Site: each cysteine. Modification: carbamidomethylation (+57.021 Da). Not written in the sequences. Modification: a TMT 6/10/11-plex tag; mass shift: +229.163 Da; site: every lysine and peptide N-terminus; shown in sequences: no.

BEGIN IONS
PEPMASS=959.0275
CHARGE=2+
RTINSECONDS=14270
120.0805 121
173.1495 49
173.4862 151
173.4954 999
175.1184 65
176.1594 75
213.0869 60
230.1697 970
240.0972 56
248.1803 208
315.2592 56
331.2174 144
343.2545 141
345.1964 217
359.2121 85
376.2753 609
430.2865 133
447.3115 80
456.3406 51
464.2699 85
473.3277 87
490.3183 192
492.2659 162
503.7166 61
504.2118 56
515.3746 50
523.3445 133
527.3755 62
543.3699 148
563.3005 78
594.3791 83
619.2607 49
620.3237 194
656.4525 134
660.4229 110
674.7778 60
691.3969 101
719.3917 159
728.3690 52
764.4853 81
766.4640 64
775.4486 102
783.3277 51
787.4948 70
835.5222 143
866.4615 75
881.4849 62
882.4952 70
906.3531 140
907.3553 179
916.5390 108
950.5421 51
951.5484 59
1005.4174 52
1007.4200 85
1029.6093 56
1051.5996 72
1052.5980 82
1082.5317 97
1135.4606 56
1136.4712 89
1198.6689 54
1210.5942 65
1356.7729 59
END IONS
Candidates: {"DFAGVFTDAGLAFK": "99%"}
Modified residues: only the fixed ones
Formula: C85[13C]8H139N17[15N]2O24
Matched intensity: 44%
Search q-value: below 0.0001
Neutral mass: 1916.040 Da
Residues the ladder does not order: none
Fragment matches: F immonium = 120.08, intact tag = 230.17, b1 = 345.20, y1 = 376.28, a2 = 464.27, b2 = 492.27, y2 = 523.34, b3 = 563.30, y3 = 594.38, b4 = 620.32, a5 = 691.40, b5 = 719.39, y5 = 764.49, y6 = 835.52, b6 = 866.46, y7 = 950.54, y7 isotope = 951.55, y8 = 1051.60, y8 isotope = 1052.60, b8 = 1082.53, y9 = 1198.67, b10 = 1210.59

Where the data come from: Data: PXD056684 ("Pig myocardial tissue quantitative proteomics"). Sample origin: Sus scrofa domesticus. Recorded for this sample: strain: Large White; material: myocardial tissue. Protease for the digest: trypsin. Instrument: Orbitrap Fusion (fragmentation by HCD).